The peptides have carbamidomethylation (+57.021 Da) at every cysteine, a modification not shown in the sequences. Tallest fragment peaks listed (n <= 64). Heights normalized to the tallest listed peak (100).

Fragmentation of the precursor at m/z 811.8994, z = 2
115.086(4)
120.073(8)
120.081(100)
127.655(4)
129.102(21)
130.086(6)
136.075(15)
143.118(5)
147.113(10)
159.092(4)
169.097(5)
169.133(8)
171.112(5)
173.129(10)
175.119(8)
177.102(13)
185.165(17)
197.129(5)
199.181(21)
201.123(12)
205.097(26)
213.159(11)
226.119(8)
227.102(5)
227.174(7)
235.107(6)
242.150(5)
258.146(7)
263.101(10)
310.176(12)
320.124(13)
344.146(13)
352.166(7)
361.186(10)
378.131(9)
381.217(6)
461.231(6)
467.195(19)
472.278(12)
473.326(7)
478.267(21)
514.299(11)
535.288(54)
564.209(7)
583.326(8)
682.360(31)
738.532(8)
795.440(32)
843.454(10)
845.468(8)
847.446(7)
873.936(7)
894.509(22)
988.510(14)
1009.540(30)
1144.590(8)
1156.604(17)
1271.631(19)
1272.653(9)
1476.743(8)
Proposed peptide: FGFDFDVLFGPAYK [99%]
Modifications: none
Elemental formula: C82H107N15O20
Calculated monoisotopic mass: 1621.7817 Da
Taxon: Anaerostipes caccae
Observed mass: 1621.784 Da
Order taken from the database: F1-G2
Peak labels: y1 = 147.113, y2 = 310.176, y3 = 381.217, y4 = 478.267, y5 = 535.288, y6 = 682.360, y7 = 795.440, y8 = 894.509, y9 = 1009.540, y10 = 1156.604, y11 = 1271.631, b2 = 205.097, b3 = 352.166, b4 = 467.195, y1-H2O = 129.102, y1-NH3 = 130.086, a2 = 177.102, internal PA = 169.097, internal VL-CO = 185.165, internal VL = 213.159, internal GPA = 226.119, internal AY = 235.107, internal FD = 263.101, internal GFD = 320.124, internal DFD = 378.131, immonium F = 120.081, immonium Y = 136.075

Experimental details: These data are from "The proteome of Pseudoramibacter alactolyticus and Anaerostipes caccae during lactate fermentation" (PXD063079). Species listed for the study: Anaerostipes caccae and Pseudoramibacter alactolyticus. Recorded for this sample: material: cells; time: mid-exponential phase. Digestion was done with trypsin. The spectra come from Q Exactive, and fragmentation was by HCD.